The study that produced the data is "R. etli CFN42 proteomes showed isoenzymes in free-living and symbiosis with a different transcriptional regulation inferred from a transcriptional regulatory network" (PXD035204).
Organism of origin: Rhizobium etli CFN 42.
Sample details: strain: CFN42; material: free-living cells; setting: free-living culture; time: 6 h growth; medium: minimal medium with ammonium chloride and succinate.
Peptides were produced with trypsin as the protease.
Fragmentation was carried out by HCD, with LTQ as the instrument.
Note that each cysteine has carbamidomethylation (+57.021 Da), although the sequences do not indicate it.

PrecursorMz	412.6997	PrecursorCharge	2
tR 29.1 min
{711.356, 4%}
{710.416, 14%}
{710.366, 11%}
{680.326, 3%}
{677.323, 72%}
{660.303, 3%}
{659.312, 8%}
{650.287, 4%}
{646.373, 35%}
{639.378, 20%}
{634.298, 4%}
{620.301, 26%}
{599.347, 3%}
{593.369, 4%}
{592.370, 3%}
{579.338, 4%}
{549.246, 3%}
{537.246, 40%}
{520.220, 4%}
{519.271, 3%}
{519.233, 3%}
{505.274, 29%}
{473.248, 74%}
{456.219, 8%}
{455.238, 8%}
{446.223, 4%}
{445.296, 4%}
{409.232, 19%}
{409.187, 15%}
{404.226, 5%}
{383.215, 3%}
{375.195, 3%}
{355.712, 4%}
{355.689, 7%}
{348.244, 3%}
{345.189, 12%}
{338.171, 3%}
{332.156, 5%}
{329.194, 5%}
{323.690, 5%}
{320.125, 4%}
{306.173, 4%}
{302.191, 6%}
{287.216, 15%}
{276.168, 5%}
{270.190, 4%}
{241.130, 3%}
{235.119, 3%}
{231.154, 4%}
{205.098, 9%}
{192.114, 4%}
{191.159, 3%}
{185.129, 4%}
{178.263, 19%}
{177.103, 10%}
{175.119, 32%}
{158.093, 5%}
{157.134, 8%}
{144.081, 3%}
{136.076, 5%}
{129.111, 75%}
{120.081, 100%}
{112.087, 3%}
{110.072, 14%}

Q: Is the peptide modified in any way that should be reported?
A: The answer is no.

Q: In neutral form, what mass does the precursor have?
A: 823.385 Da, the result of (m/z minus 1.00728) times 2.

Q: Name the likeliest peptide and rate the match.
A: FGDTQTR
Confidence: 0.99

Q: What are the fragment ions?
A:
* 175.12 = y1
* 276.17 = y2
* 404.23 = y3
* 505.27 = y4
* 620.30 = y5
* 677.32 = y6
* 205.10 = b2
* 320.13 = b3
* 158.09 = y1-NH3
* 659.31 = y6-H2O
* 660.30 = y6-NH3
* 177.10 = a2
* 112.09 = imm R-NH3
* 120.08 = imm F

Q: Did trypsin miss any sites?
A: There are none.

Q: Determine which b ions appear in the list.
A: b2 and b3.

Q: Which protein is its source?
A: Peptidase protein, M23/M37 family (RHE_CH03752, Q2K3T5), residues 443 to 449.

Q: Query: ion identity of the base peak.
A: Identity of m/z 120.081: imm F - the immonium ion of phenylalanine.